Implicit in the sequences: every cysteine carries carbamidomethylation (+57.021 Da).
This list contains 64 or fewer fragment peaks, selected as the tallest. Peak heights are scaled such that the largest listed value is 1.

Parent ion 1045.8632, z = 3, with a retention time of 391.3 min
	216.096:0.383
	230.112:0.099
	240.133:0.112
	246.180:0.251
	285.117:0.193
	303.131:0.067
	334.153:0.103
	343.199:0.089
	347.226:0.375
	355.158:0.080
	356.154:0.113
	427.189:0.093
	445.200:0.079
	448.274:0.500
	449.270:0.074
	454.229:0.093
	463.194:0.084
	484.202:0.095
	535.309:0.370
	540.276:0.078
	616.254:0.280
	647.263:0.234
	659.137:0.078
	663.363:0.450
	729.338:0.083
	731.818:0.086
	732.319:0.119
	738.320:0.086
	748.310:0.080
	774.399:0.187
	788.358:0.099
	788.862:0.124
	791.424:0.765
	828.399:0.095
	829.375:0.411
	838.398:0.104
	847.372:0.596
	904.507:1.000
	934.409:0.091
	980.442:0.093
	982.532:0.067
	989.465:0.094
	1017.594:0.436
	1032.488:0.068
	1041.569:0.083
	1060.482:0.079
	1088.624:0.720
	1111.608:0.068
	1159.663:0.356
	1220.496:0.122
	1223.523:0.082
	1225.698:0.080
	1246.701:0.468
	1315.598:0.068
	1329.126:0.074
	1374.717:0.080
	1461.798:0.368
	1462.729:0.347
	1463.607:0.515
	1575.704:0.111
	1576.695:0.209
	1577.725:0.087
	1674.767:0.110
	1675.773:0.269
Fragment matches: [(246.180, "y2"), (347.226, "y3"), (448.274, "y4"), (535.309, "y5"), (663.363, "y6"), (791.424, "y7"), (904.507, "y8"), (1017.594, "y9"), (1088.624, "y10"), (1159.663, "y11"), (1246.701, "y12"), (1461.798, "y14"), (240.133, "b2"), (355.158, "b3"), (484.202, "b4"), (647.263, "b5"), (748.310, "b6"), (847.372, "b7"), (934.409, "b8"), (1220.496, "b11"), (731.818, "b13²⁺"), (1575.704, "b14"), (788.358, "b14²⁺"), (1674.767, "b15"), (774.399, "y7-NH3"), (829.375, "b7-H2O"), (980.442, "b18-NH3²⁺"), (216.096, "int(SQ)"), (230.112, "int(SAA)"), (285.117, "int(SQS-H2O)"), (303.131, "int(SQS)"), (445.200, "int(QQST)"), (732.319, "b13²⁺+i"), (788.862, "b14²⁺+i"), (1576.695, "b14+i")]
Best candidate: [-17.0265]-QKDEYTVSGNDIELVSQSAALLQQSTTVK
Probability: 99%
Runners-up: -
Mass error: +1.9 ppm | Explained intensity: 74% | Bonds covered: 22 of 28 | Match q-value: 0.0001 | From protein: Large ribosomal subunit protein uL6 (TRIADDRAFT_63412, B3S9U4) | Measured neutral mass: 3134.568 Da

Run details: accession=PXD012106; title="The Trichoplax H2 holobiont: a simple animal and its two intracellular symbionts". Sampled organism(s): Trichoplax sp. H2. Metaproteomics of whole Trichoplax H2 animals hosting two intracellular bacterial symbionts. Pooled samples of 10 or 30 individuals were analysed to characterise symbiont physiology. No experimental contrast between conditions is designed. Sample conditions: material: whole animals. The digestion used trypsin. Acquired on Q Exactive with HCD.